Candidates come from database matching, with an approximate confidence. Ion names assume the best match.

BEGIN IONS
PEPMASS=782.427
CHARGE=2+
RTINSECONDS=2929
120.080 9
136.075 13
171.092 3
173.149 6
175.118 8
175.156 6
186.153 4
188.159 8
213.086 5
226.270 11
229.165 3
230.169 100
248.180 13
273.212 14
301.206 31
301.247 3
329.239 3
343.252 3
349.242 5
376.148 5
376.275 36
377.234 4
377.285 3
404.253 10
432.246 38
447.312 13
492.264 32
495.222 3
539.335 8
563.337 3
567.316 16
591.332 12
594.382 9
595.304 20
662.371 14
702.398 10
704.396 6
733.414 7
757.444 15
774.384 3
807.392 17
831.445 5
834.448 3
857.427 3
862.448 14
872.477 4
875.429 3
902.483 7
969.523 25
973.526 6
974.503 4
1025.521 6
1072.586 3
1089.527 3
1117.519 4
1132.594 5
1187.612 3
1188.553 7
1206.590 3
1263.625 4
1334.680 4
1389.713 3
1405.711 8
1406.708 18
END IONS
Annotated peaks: 376.275 (y1) | 539.335 (y2) | 702.398 (y3) | 831.445 (y4) | 902.483 (y5) | 973.526 (y6) | 1072.586 (y7) | 1187.612 (y8) | 377.234 (b1) | 492.264 (b2) | 591.332 (b3) | 662.371 (b4) | 733.414 (b5) | 862.448 (b6) | 1025.521 (b7) | 349.242 (a1) | 563.337 (a3) | 120.080 (immonium F) | 136.075 (immonium Y) | 230.169 (intact tag)
Top hit: [TMT6plex]-FDVAAEYYK[TMT6plex]
Probability correct: 99%
Modified residues: a TMT 6/10/11-plex tag on the N-terminus and a TMT 6/10/11-plex tag on K9
Molecular formula: C69[13C]8H112N12[15N]2O20
Calculated mass: 1562.8386 Da
Intensity explained: 44%
Bond coverage: 8 of 8
From protein: G-protein-signaling modulator 1 (GPSM1, Q86YR5)
Position in protein: 265-273
Species: Homo sapiens
Order not fixed by the main ion series: none

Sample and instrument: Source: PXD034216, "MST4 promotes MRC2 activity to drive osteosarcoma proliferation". Sample origin: Homo sapiens. Recorded for this sample: strain: SaOS-2; material: osteosarcoma cells; tmt mix: MST4 overexpression and empty vector control, three replicates each. Peptides were generated by digestion with trypsin. Peptides were fragmented with HCD and the spectra were recorded on Orbitrap Fusion.